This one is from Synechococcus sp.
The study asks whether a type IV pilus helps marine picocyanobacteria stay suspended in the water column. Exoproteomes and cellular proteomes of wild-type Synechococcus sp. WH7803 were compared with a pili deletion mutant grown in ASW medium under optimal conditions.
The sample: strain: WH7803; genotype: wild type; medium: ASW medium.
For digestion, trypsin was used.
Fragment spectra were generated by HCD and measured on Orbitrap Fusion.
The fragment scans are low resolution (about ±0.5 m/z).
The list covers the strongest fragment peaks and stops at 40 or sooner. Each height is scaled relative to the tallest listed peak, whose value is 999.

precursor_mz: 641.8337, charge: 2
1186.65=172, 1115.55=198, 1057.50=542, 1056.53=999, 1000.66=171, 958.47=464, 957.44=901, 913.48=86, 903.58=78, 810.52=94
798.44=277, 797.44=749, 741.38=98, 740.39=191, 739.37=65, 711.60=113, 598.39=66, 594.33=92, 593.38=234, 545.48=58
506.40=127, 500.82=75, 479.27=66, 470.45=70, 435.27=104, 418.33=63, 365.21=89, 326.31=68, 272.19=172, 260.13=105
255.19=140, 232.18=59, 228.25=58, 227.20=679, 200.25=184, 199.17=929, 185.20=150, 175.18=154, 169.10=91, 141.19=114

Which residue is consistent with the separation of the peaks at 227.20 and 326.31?
The distance between the peaks is 99.11, which fits the residue mass of valine (V), 99.07.

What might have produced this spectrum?
LIVC[Carbamidomethyl]GFSAYPR - 0.99

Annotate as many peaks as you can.
- 175.18: y1
- 272.19: y2
- 435.27: y3
- 506.40: y4
- 593.38: y5
- 740.39: y6
- 797.44: y7
- 957.44: y8
- 479.27: y8^2
- 1056.53: y9
- 227.20: b2
- 326.31: b3
- 255.19: y2-NH3
- 418.33: y3-NH3
- 470.45: y8-H2O^2
- 199.17: a2
- 594.33: y5+i
- 741.38: y6+i
- 798.44: y7+i
- 958.47: y8+i
- 1057.50: y9+i

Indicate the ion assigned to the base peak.
The ion y9 accounts for m/z 1056.53: the last 9 residues (VCGFSAYPR), charge 1+.

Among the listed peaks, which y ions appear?
y1, y2, y3, y4, y5, y6, y7, y8 and y9.